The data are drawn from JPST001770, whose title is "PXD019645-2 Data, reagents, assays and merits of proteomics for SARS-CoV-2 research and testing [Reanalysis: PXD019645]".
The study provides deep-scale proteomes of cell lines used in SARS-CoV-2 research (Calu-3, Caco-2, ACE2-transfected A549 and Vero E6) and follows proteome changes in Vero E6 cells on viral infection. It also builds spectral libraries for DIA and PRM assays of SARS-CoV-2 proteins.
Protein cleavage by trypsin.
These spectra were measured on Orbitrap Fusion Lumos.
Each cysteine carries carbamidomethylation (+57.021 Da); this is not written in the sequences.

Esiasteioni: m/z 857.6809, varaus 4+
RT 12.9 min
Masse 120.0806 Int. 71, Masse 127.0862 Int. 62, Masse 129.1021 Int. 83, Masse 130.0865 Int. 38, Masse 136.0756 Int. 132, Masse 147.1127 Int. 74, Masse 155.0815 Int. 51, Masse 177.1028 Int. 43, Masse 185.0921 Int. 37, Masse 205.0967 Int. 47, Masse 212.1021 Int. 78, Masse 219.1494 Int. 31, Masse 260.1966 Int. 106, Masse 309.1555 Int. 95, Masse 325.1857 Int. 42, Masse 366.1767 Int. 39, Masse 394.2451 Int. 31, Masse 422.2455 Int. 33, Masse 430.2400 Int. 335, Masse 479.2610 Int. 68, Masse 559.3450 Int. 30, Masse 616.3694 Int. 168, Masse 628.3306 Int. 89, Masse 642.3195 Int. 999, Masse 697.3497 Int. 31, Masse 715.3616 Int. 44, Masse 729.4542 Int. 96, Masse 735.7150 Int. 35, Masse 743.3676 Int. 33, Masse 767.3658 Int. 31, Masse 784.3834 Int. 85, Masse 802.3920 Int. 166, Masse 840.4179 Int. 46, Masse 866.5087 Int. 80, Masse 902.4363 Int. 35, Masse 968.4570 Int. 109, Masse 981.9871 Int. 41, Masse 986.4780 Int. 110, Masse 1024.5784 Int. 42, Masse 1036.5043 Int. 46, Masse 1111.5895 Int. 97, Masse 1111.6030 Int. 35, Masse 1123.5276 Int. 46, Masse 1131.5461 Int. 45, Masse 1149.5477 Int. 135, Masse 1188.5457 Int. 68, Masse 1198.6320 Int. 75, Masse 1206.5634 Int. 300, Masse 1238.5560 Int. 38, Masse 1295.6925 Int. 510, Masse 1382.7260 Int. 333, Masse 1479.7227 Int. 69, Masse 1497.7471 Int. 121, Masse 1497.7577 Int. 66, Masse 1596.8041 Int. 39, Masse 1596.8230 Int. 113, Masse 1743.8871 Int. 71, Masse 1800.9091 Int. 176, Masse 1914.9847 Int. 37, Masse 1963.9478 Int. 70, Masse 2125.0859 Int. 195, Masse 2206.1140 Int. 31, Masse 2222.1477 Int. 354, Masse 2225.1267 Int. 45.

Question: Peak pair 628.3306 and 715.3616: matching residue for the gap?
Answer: Peak-to-peak difference 87.0310; matches serine (S), residue mass 87.0320.

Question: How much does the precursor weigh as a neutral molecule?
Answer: It comes to 3426.694 Da, via (m/z − 1.00728) × 4.

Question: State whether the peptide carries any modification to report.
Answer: No, there is none to report.

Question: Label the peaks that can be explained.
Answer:
147.1127	y1 +K
260.1966	y2 +L
559.3450	y5 +GLE
616.3694	y6 +G
729.4542	y7 +L
866.5087	y8 +H
1024.5784	y10 +GT
1111.6030	y11 +S
1198.6320	y12 +S
1295.6925	y13 +P
1382.7260	y14 +S
1497.7577	y15 +D
1596.8230	y16 +V
1743.8871	y17 +F
1800.9091	y18 +G
2125.0859	y21 +PNL
2222.1477	y22 +P
628.3306	b6
715.3616	b7 +S
802.3920	b8 +S
986.4780	b10 +PS
1149.5477	b11 +Y
1206.5634	b12 +G
129.1021	y1-H2O
130.0865	y1-NH3
185.0921	b3-H2O++
697.3497	b7-H2O
784.3834	b8-H2O
1188.5457	b12-H2O
127.0862	int GP-CO
155.0815	int GP
177.1028	int GF-CO
205.0967	int GF
212.1021	int PN
309.1555	int PPN
325.1857	int PNL
366.1767	int GPPN
479.2610	int PPNLG
120.0806	imm F
136.0756	imm Y

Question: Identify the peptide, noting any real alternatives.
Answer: KEELGASSPSYGPPNLGFVDSPSSGTHLGGLELK (prob. 0.99)

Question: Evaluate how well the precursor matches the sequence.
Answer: Error in ppm: 0.0 (calculated m/z 857.6809).